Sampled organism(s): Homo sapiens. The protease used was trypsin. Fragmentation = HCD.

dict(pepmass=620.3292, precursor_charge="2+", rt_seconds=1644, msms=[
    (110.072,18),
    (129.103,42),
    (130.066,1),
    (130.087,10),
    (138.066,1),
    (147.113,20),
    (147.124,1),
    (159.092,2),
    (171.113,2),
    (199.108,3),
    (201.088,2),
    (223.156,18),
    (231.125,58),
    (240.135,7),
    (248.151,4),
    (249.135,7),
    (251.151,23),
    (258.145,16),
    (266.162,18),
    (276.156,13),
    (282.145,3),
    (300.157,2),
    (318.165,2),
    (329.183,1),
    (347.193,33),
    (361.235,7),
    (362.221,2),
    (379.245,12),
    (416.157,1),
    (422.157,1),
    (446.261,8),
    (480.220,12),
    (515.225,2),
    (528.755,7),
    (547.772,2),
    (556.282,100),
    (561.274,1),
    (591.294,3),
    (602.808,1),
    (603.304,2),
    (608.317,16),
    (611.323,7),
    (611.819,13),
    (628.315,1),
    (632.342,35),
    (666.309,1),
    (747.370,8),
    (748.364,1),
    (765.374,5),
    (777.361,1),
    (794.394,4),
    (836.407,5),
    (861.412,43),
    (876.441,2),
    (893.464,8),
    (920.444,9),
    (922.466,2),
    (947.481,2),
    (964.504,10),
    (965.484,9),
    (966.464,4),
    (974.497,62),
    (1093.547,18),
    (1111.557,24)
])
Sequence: KHINDWVAEK [99%]
Elemental formula: C56H86N16O16 | Monoisotopic mass: 1238.6408 Da | Precursor mass error: +2.5 ppm | Intensity explained: 83% | Protein: Serpin B8 (SERPINB8, P50452) | Location: 130-139 | Taxon: Homo sapiens | Residues whose order the peaks leave open: none
Identified fragments:
ion	m/z
y9^2	556.282
y8	974.497
y7	861.412
y1-H2O	129.103
y5	632.342
y3	347.193
y9	1111.557
internal HI	251.151
y1	147.113
b2	266.162
immonium H	110.072
internal HI-CO	223.156
b9	1093.547
y2-H2O	258.145
b5	608.317
parent-NH3^2	611.819
y2	276.156
internal HIND	480.220
b3	379.245
y1-NH3	130.087
b8	964.504
y4	446.261
y6	747.370
b7	893.464
b3-H2O	361.235
b2-NH3	249.135
parent-H2O^2	611.323
b2-H2O	248.151
b6	794.394
internal VAE-H2O	282.145
b5-NH3	591.294
internal VAE	300.157
b8-NH3	947.481
internal AE	201.088
y9-NH3^2	547.772
internal NDWV	515.225
internal VA	171.113
immonium W	159.092
b3-NH3	362.221
b7-NH3	876.441
y3-H2O	329.183
internal NDW	416.157